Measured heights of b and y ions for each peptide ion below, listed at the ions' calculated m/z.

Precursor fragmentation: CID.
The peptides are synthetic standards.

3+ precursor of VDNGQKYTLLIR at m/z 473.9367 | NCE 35
1. 175.119  6 "y1"
2. 201.147  4 "y3++"
3. 215.103  13 "b2"
4. 257.689  5 "y4++"
5. 288.203  14 "y2"
6. 308.213  4 "y5++"
7. 321.664  2 "b6++"
8. 329.146  59 "b3"
9. 386.167  9 "b4"
10. 401.287  45 "y3"
11. 403.196  100 "b7++"
12. 453.719  20 "b8++"
13. 453.792  20 "y7++"
14. 510.261  56 "b9++"
15. 514.226  37 "b5"
16. 514.371  37 "y4"
17. 517.821  3 "y8++"
18. 546.332  17 "y9++"
19. 566.803  6 "b10++"
20. 603.354  57 "y10++"
21. 615.419  19 "y5"
22. 623.346  2 "b11++"
23. 642.321  5 "b6"
24. 660.867  40 "y11++"
25. 778.482  4 "y6"
26. 805.384  11 "b7"
27. 906.432  5 "b8"
28. 906.577  5 "y7"
29. 1019.516  1 "b9"
30. 1034.636  1 "y8"
31. 1091.657  1 "y9"
32. 1132.600  1 "b10"

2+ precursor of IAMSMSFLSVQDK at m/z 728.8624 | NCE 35
1. 262.140  3 "y2"
2. 316.169  3 "b3"
3. 345.195  1 "y6++"
4. 390.198  8 "y3"
5. 403.201  16 "b4"
6. 462.245  1 "y8++"
7. 489.267  11 "y4"
8. 527.766  1 "y9++"
9. 534.241  15 "b5"
10. 571.282  2 "y10++"
11. 576.299  40 "y5"
12. 621.273  5 "b6"
13. 636.802  91 "y11++"
14. 672.320  14 "y12++"
15. 689.383  26 "y6"
16. 768.342  7 "b7"
17. 836.451  34 "y7"
18. 881.426  14 "b8"
19. 923.483  100 "y8"
20. 968.458  4 "b9"
21. 1054.524  42 "y9"
22. 1067.526  4 "b10"
23. 1141.556  39 "y10"
24. 1195.585  4 "b11"
25. 1272.596  18 "y11"
26. 1310.612  4 "b12"
27. 1343.633  2 "y12"

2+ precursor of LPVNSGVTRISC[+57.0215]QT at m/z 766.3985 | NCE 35
1. 248.124  6 "y2"
2. 310.213  7 "b3"
3. 408.155  8 "y3"
4. 424.255  11 "b4"
5. 433.213  1 "y7++"
6. 462.767  1 "b9++"
7. 495.187  7 "y4"
8. 511.258  5 "y9++"
9. 511.287  5 "b5"
10. 519.309  1 "b10++"
11. 568.309  3 "b6"
12. 608.271  8 "y5"
13. 611.796  1 "y11++"
14. 642.840  7 "b12++"
15. 661.330  14 "y12++"
16. 667.377  7 "b7"
17. 706.869  68 "b13++"
18. 709.856  100 "y13++"
19. 764.372  1 "y6"
20. 865.420  44 "y7"
21. 924.526  25 "b9"
22. 964.488  10 "y8"
23. 1021.510  51 "y9"
24. 1037.610  37 "b10"
25. 1108.542  43 "y10"
26. 1124.642  23 "b11"
27. 1222.584  44 "y11"
28. 1284.673  12 "b12"
29. 1321.653  19 "y12"
30. 1412.731  1 "b13"
31. 1418.706  1 "y13"

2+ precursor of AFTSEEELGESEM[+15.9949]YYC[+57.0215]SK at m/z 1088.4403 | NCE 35
1. 320.160  1 "b3"
2. 394.175  16 "y3"
3. 407.193  1 "b4"
4. 536.235  2 "b5"
5. 557.239  18 "y4"
6. 606.731  1 "y9++"
7. 635.242  1 "y10++"
8. 665.278  3 "b6"
9. 691.784  1 "y11++"
10. 720.302  19 "y5"
11. 756.305  1 "y12++"
12. 794.320  10 "b7"
13. 820.826  1 "y13++"
14. 867.338  17 "y6"
15. 885.348  1 "y14++"
16. 907.404  24 "b8"
17. 928.864  7 "y15++"
18. 964.426  10 "b9"
19. 979.388  6 "y16++"
20. 996.380  18 "y7"
21. 1083.412  1 "y8"
22. 1093.468  3 "b10"
23. 1180.500  6 "b11"
24. 1212.455  26 "y9"
25. 1269.476  100 "y10"
26. 1309.543  4 "b12"
27. 1382.560  34 "y11"
28. 1456.578  11 "b13"
29. 1511.603  15 "y12"
30. 1619.642  13 "b14"
31. 1640.646  10 "y13"
32. 1769.688  2 "y14"
33. 1782.705  19 "b15"
34. 1856.720  1 "y15"
35. 1942.736  8 "b16"
36. 1957.768  1 "y16"

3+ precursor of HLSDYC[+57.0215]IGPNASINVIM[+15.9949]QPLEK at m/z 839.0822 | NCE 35
1. 251.150  1 "b2"
2. 276.155  1 "y2"
3. 338.182  1 "b3"
4. 381.197  1 "y6++"
5. 389.239  2 "y3"
6. 437.739  3 "y7++"
7. 445.197  1 "b7++"
8. 453.209  2 "b4"
9. 486.292  27 "y4"
10. 487.273  9 "y8++"
11. 522.234  2 "b9++"
12. 544.294  3 "y9++"
13. 579.256  2 "b10++"
14. 600.836  2 "y10++"
15. 614.351  19 "y5"
16. 614.774  19 "b11++"
17. 616.273  3 "b5"
18. 644.352  3 "y11++"
19. 658.290  7 "b12++"
20. 679.871  3 "y12++"
21. 714.832  7 "b13++"
22. 761.386  19 "y6"
23. 771.854  9 "b14++"
24. 776.303  10 "b6"
25. 785.419  9 "y14++"
26. 813.930  19 "y15++"
27. 821.388  100 "b15++"
28. 870.472  3 "y16++"
29. 874.470  37 "y7"
30. 877.930  11 "b16++"
31. 889.387  19 "b7"
32. 946.409  7 "b8"
33. 950.487  3 "y17++"
34. 951.448  21 "b17++"
35. 973.539  6 "y8"
36. 1015.477  42 "b18++"
37. 1032.019  1 "y18++"
38. 1043.462  3 "b9"
39. 1064.004  2 "b19++"
40. 1087.582  25 "y9"
41. 1089.532  4 "y19++"
42. 1120.546  9 "b20++"
43. 1133.048  2 "y20++"
44. 1157.504  3 "b10"
45. 1185.067  37 "b21++"
46. 1189.590  1 "y21++"
47. 1200.666  4 "y10"
48. 1228.542  3 "b11"
49. 1287.698  2 "y11"
50. 1315.574  3 "b12"
51. 1358.735  1 "y12"
52. 1428.658  4 "b13"
53. 1472.778  1 "y13"
54. 1542.701  1 "b14"
55. 1569.830  1 "y14"
56. 1626.852  1 "y15"
57. 1641.769  1 "b15"
58. 1754.853  1 "b16"
59. 1901.888  1 "b17"

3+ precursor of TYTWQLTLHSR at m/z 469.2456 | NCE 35
1. 175.119  1 "y1"
2. 200.109  1 "y3++"
3. 256.651  1 "y4++"
4. 262.151  1 "y2"
5. 265.118  12 "b2"
6. 307.174  1 "y5++"
7. 363.716  1 "y6++"
8. 366.166  2 "b3"
9. 399.210  2 "y3"
10. 427.746  3 "y7++"
11. 512.294  1 "y4"
12. 520.785  9 "y8++"
13. 552.245  1 "b4"
14. 571.309  100 "y9++"
15. 613.342  1 "y5"
16. 616.309  1 "b10++"
17. 652.841  3 "y10++"
18. 680.304  1 "b5"
19. 726.426  1 "y6"
20. 793.388  1 "b6"
21. 854.484  1 "y7"
22. 894.436  1 "b7"
23. 1007.520  1 "b8"
24. 1040.564  1 "y8"

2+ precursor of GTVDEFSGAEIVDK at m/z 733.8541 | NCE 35
1. 258.145  2 "b3"
2. 262.140  16 "y2"
3. 361.208  25 "y3"
4. 373.172  6 "b4"
5. 474.292  31 "y4"
6. 483.251  1 "y9++"
7. 502.214  15 "b5"
8. 547.772  1 "y10++"
9. 603.335  28 "y5"
10. 605.285  1 "y11++"
11. 649.283  19 "b6"
12. 654.820  24 "y12++"
13. 674.372  14 "y6"
14. 705.343  1 "y13++"
15. 731.393  1 "y7"
16. 793.336  4 "b8"
17. 818.425  100 "y8"
18. 864.373  8 "b9"
19. 965.494  73 "y9"
20. 993.416  16 "b10"
21. 1094.536  23 "y10"
22. 1106.500  24 "b11"
23. 1205.568  26 "b12"
24. 1209.563  35 "y11"
25. 1308.632  2 "y12"
26. 1320.595  10 "b13"

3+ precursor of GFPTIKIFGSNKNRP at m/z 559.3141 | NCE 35
1. 205.097  4 "b2"
2. 257.658  1 "y4++"
3. 272.172  1 "y2"
4. 302.150  1 "b3"
5. 314.680  1 "y5++"
6. 322.692  1 "b6++"
7. 358.196  1 "y6++"
8. 379.234  1 "b7++"
9. 386.215  4 "y3"
10. 403.198  1 "b4"
11. 460.241  2 "y8++"
12. 481.279  1 "b9++"
13. 514.310  6 "y4"
14. 516.282  1 "b5"
15. 516.783  5 "y9++"
16. 580.830  7 "y10++"
17. 581.816  5 "b11++"
18. 628.353  2 "y5"
19. 637.372  14 "y11++"
20. 644.377  1 "b6"
21. 687.896  12 "y12++"
22. 715.385  10 "y6"
23. 736.423  100 "y13++"
24. 757.461  1 "b7"
25. 772.406  3 "y7"
26. 780.936  14 "b14++"
27. 904.529  1 "b8"
28. 919.474  2 "y8"
29. 961.551  1 "b9"
30. 1032.558  1 "y9"
31. 1048.583  1 "b10"
32. 1160.653  1 "y10"
33. 1162.625  1 "b11"
34. 1273.738  1 "y11"